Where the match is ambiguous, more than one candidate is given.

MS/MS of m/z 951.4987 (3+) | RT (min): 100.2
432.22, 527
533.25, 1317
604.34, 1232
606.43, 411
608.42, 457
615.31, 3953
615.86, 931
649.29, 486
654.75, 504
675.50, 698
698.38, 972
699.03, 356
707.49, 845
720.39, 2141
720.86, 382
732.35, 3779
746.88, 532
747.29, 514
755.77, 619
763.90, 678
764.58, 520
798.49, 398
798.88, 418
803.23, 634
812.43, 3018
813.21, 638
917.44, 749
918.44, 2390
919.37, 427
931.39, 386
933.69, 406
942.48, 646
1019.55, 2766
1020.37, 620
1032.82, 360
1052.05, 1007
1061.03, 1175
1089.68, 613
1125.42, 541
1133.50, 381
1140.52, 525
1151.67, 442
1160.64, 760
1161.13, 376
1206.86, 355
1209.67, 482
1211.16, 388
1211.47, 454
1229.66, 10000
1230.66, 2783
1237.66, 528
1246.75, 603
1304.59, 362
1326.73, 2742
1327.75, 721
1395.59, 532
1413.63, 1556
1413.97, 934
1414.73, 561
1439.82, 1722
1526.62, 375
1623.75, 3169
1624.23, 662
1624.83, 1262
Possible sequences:
#1 VVLTTHPTQYSVSPIPITWGAATADAR | confident
Modified residues: none; Molecular formula: C129H202N34O39; Precursor error: -4.4 ppm; Explained intensity: 77%; Source protein: GTP cyclohydrolase II (AB1Y20_001569, A0AB34K846); Protein positions: 420-446; Protein's organism: Prymnesium parvum; Order not shown by the fragments: V1-Y10, S11-V12, P14-I15, P16-I17, D25-R27
What each peak is: 432.22 [y4], 533.25 [y5], 604.34 [y6], 615.31 [y12^2], 675.50 [y7], 698.38 [b13-H2O^2], 707.49 [b13^2], 720.39 [y14^2], 732.35 [y8], 746.88 [b14-H2O^2], 763.90 [y15^2], 812.43 [b15^2], 917.44 [b17^2], 918.44 [y9], 919.37 [y9+i], 1019.55 [y10], 1020.37 [y10+i], 1052.05 [b19-H2O^2], 1061.03 [b19^2], 1089.68 [b20^2], 1140.52 [b10], 1151.67 [b22-H2O^2], 1160.64 [b22^2], 1209.67 [b11-H2O], 1211.16 [b23^2], 1229.66 [y12], 1230.66 [y12+i], 1237.66 [b24-H2O^2], 1246.75 [b24^2], 1326.73 [b12], 1413.63 [b13], 1439.82 [y14], 1623.75 [b15]

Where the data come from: Sample origin: Prymnesium parvum. Experimental condition: strain: 12B1; material: lyophilized cell pellet; extract: tryptic peptides (urea/SDS lysate). Enzyme used for proteolysis: trypsin. Run on Orbitrap Fusion, fragmented with CID. MS2 resolution: low (0.5 m/z tolerance).